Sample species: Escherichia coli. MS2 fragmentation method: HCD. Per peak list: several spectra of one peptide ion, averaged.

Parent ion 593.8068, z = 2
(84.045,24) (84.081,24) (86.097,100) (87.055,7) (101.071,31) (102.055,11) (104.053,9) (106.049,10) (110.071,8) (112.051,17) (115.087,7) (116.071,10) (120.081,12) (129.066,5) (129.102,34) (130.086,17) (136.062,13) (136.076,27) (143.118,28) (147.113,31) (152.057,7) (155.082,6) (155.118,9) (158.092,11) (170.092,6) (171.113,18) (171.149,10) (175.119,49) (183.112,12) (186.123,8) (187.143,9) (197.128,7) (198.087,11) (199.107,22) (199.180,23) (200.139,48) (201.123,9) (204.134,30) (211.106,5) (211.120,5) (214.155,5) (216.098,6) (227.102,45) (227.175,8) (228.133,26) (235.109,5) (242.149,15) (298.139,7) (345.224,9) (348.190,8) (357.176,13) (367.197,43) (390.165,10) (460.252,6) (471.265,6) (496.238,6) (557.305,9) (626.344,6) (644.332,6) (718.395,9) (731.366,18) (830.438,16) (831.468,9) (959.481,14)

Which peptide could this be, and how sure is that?
* NLEVSSPGLDR, 99%

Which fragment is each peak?
| m/z | ion |
|---|---|
| 86.097 | immonium L/I |
| 175.119 | y_1 |
| 200.139 | a_2 |
| 228.133 | b_2 |
| 84.045 | immonium E-18 |
| 731.366 | y_7 |
| 830.438 | y_8 |
| 959.481 | y_9 |
| 357.176 | b_3 |
| 158.092 | y_1-17 |
| 102.055 | immonium E |
| 557.305 | y_5 |
| 87.055 | a_1 |
| 644.332 | y_6 |
| 460.252 | y_4 |
| 211.106 | b_2-17 |

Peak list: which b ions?
b2 and b3.

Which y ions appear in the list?
y1, y4, y5, y6, y7, y8 and y9.

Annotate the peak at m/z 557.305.
It is y_5 at m/z 557.305: the last 5 residues (PGLDR), charge 1+.